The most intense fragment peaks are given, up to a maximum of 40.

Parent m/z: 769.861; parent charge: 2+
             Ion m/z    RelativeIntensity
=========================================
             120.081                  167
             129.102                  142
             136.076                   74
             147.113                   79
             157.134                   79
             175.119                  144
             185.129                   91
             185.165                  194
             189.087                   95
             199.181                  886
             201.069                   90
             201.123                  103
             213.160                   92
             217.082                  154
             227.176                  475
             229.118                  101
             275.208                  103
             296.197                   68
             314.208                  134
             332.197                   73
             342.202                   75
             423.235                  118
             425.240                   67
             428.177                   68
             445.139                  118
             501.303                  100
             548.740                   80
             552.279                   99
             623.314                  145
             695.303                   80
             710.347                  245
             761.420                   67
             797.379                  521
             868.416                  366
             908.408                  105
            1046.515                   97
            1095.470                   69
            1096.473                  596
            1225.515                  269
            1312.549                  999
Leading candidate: LLSEC[Nethylmaleimide]ASSAEFTR (confidence 0.99)
Modified residues: N-ethylmaleimide on C5
Chemical formula: C65H103N17O24S
Backbone bonds with an ion: 10 of 12
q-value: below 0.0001
Protein's organism: Drosophila melanogaster
Observed mass: 1537.707 Da
Residues whose order the peaks leave open: F11-T12
What each peak is: 120.08: immonium F; 175.12: y1; 189.09: int(SE-CO); 199.18: a2; 201.12: int(LS); 217.08: int(SE); 227.18: b2; 296.20: b3-H2O; 314.21: b3; 423.24: y3; 425.24: b4-H2O; 445.14: int(SEC[Nethylmaleimide]); 548.74: y9++; 552.28: y4; 623.31: y5; 710.35: y6; 797.38: y7; 868.42: y8; 1096.47: y9; 1225.52: y10; 1312.55: y11

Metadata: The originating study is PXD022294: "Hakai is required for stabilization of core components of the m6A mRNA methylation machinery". Organism(s): Drosophila melanogaster. Recorded for this sample: strain: S2R+; material: cells; genotype: control knockdown (lacZ dsRNA). Proteins were cut into peptides with trypsin. Fragmentation was carried out by HCD, with Q Exactive Plus as the instrument.